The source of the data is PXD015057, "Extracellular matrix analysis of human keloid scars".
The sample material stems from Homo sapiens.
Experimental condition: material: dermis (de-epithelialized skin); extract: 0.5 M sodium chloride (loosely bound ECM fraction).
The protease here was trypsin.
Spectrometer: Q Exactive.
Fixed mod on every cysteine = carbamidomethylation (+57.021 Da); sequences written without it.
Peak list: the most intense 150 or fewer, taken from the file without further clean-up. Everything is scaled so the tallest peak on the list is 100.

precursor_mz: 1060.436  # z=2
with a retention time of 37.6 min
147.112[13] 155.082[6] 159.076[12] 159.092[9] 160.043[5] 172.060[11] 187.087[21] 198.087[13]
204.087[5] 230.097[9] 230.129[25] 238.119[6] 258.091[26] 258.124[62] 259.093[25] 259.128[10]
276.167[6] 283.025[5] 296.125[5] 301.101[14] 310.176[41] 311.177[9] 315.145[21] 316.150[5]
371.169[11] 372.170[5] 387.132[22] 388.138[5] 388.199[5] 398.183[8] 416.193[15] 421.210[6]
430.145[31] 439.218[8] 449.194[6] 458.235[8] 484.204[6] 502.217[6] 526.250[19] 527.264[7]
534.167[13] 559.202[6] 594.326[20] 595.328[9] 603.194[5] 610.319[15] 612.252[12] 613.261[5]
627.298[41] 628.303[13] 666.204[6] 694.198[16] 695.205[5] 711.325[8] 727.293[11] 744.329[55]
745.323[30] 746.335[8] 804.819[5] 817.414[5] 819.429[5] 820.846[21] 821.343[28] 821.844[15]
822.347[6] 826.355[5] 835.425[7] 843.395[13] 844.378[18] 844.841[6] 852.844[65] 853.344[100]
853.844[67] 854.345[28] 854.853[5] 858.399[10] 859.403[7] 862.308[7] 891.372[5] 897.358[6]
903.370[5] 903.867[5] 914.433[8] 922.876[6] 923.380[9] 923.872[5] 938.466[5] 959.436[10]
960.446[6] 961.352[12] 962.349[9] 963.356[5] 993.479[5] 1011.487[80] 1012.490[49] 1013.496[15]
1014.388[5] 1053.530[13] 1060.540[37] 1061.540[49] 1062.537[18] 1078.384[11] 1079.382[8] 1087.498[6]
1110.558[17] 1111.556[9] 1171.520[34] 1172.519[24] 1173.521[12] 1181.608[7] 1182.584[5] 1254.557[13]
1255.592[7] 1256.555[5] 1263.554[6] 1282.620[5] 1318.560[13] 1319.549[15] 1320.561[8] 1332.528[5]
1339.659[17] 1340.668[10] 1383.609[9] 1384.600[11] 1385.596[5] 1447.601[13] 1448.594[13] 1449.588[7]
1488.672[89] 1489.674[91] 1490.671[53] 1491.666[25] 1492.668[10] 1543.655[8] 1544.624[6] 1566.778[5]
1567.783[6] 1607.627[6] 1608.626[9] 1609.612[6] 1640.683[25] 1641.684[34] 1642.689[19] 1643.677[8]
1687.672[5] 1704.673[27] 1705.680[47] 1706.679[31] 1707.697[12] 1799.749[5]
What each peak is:
mz,ion
147.112,y1 +K
310.176,y2 +Y
439.218,y3 +E
526.250,y4 +S
627.298,y5 +T
258.124,b2 +AW
315.145,b3 +G
416.193,b4 +T
421.210,y3-H2O
398.183,b4-H2O
230.129,a2
388.199,a4
159.092,W immonium
259.128,b2 isotope
311.177,y2 isotope
316.150,b3 isotope
628.303,y5 isotope
First choice: AWGTPCEM(+15.99)CPAVN(+0.98)TSEYK via the M+2 peak (0.85)
Mods: oxidation on M8 and deamidation on N13
Molecular formula: C89H132N22O32S3
Monoisotopic mass: 2116.8540 Da
Share of listed intensity explained: 13%
Backbone bonds with an ion: 8 of 17
Protein match: Fibrillin-1 (FBN1, P35555)
Protein positions: 1569-1586
Precursor neutral mass: 2118.857 Da (M+2 peak)
Order not fixed by the main ion series: A1-W2, P5-N13